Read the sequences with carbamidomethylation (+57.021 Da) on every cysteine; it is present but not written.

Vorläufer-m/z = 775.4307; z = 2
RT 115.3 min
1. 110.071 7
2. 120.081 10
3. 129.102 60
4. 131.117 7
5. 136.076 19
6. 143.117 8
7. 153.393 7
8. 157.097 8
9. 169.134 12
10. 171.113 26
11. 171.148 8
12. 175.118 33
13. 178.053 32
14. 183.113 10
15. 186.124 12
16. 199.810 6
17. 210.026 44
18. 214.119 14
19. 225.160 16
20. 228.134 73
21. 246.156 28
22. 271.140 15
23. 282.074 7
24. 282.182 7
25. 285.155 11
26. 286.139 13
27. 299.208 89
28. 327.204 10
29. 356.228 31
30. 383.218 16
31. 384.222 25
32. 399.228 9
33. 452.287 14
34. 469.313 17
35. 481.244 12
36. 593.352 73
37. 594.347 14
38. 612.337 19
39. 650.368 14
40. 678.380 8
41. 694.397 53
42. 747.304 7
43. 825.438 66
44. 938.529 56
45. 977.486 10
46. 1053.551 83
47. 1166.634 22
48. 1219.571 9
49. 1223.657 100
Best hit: LGGVGLDLMTPLHAR (confidence 99%)
Modifications: none; Theoretical neutral mass: 1548.8446 Da; Precursor error: +1.4 ppm; Share of listed intensity explained: 74%; Bond coverage: 12 of 14; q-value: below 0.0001; Protein's organism: Leishmania tarentolae; Precursor neutral mass: 1548.847 Da; Residues whose order the peaks leave open: L1-G2, P11-L12
Fragment assignments:
110.071 immonium H
129.102 int. GV-CO
143.117 a2+
157.097 int. GV
171.113 b2+
175.118 y1+
214.119 int. GGV
228.134 b3+
246.156 y2+
271.140 int. GGVG
286.139 int. GLD
299.208 a4+
327.204 b4+
356.228 a5+
383.218 y3+
384.222 b5+
593.352 y5+
612.337 b7+
694.397 y6+
825.438 y7+
938.529 y8+
1053.551 y9+
1166.634 y10+
1223.657 y11+

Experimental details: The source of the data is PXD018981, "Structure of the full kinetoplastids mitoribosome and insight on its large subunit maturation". The study's record names Leishmania tarentolae and Trypanosoma cruzi cruzi. Digestion: trypsin. The mass spectrometer used was Q Exactive, with HCD as the fragmentation method.